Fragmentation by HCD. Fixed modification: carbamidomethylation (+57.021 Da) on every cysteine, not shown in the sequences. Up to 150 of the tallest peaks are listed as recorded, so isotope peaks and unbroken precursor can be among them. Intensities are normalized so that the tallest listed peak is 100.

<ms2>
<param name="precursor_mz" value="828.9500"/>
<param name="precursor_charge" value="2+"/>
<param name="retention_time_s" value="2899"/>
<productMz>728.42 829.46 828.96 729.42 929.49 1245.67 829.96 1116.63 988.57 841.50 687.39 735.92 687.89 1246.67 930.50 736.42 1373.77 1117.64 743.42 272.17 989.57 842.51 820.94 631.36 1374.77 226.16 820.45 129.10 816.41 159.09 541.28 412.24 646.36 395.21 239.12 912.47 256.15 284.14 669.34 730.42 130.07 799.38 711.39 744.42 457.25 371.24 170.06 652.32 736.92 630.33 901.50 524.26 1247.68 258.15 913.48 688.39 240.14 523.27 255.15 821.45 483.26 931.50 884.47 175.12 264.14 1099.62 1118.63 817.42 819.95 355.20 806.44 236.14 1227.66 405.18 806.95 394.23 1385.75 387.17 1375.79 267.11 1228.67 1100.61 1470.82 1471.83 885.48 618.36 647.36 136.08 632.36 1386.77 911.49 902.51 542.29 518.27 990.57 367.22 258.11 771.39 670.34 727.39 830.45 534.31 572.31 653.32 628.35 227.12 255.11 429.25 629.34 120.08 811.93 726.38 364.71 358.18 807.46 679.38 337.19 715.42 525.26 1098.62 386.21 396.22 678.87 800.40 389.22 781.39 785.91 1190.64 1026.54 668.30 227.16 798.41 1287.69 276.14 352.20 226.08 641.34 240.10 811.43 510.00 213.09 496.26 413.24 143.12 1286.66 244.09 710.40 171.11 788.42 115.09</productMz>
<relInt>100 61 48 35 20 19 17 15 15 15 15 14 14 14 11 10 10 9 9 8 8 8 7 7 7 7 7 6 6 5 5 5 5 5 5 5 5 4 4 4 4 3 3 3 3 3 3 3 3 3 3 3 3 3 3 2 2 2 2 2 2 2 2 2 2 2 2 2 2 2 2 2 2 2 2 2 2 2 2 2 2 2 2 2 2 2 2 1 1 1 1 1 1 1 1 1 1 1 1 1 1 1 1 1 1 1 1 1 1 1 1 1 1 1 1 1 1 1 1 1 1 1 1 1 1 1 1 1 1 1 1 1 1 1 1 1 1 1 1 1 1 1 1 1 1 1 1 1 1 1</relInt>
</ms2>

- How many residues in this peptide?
  13 residues in total.

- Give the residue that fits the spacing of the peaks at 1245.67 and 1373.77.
  Observed difference: 128.10. Matching residue: lysine (K). Residue mass: 128.09.

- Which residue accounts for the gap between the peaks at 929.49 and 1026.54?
  The spacing of 97.05 matches proline (P), whose residue mass is 97.05.

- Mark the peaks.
  y1 (175.12) | y2 (272.17) | y3 (371.24) | y4 (534.31) | y5 (631.36) | y6 (728.42) | y6(2+) (364.71) | y7 (841.50) | y8 (988.57) | y9 (1116.63) | y10 (1245.67) | y11 (1373.77) | y11(2+) (687.39) | y12 (1470.82) | y12(2+) (735.92) | b2 (284.14) | b3 (412.24) | b4 (541.28) | b5 (669.34) | b6 (816.41) | b7 (929.49) | b8 (1026.54) | b10 (1286.66) | y2-17 (255.15) | y6-17 (711.39) | y10-18 (1227.66) | y11-17(2+) (678.87) | b3-18 (394.23) | b3-17 (395.21) | b4-18 (523.27) | b4-17 (524.26) | b5-17 (652.32) | b6-18 (798.41) | b6-17 (799.38) | b7-18 (911.49) | b7-17 (912.47) | a2 (256.15) | a6 (788.42) | a7 (901.50) | precursor-18(2+) (819.95) | precursor-17(2+) (820.45) | precursor(2+) (828.96) | int. PK (226.16) | int. EQ-18 (240.10) | int. KE-18 (240.14) | int. EQ (258.11) | int. KE (258.15) | int. QF (276.14) | int. PKE-18 (337.19) | int. PKE (355.20) | int. PPY (358.18) | int. KEQ (386.21) | int. EQF-18 (387.17) | int. QFI (389.22) | int. EQF (405.18) | int. PPYV (457.25) | int. PKEQ (483.26) | int. EQFI (518.27) | int. PKEQF (630.33) | int. PKEQFI (743.42) | Imm-F (120.08) | Imm-Y (136.08) | Imm-W (159.09) | int. PK isotope (227.16) | b3-17 isotope (396.22) | b3 isotope (413.24) | b4-17 isotope (525.26) | b4 isotope (542.29) | y5 isotope (632.36) | b5-17 isotope (653.32) | b5 isotope (670.34) | y11(2+) isotope (687.89) | y11(2+) 2nd isotope (688.39) | y6 isotope (729.42) | y6 2nd isotope (730.42) | y12(2+) isotope (736.42) | y12(2+) 2nd isotope (736.92) | int. PKEQFI isotope (744.42) | b6 isotope (817.42) | precursor-17(2+) isotope (820.94) | precursor(2+) isotope (829.46) | precursor(2+) 2nd isotope (829.96) | precursor(2+) 3rd isotope (830.45) | y7 isotope (842.51) | a7 isotope (902.51) | b7-17 isotope (913.48) | b7 isotope (930.50) | b7 2nd isotope (931.50) | y8 isotope (989.57) | y8 2nd isotope (990.57) | y9 isotope (1117.64) | y9 2nd isotope (1118.63) | y10-18 isotope (1228.67) | y10 isotope (1246.67) | y10 2nd isotope (1247.68) | y11 isotope (1374.77) | y11 2nd isotope (1375.79) | y12 isotope (1471.83)

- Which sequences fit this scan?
  * WPKEQFIPPYVPR (strong)

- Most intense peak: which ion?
  Assignment for m/z 728.42: y6, i.e. the last 6 residues (PPYVPR), charge 1+.

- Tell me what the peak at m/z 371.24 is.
  That peak, m/z 371.24, is y3: the last 3 residues (VPR), charge 1+.

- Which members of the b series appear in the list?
  b2, b3, b4, b5, b6, b7, b8 and b10.

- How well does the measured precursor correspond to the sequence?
  The expected m/z is 828.9485, making the error +1.8 ppm.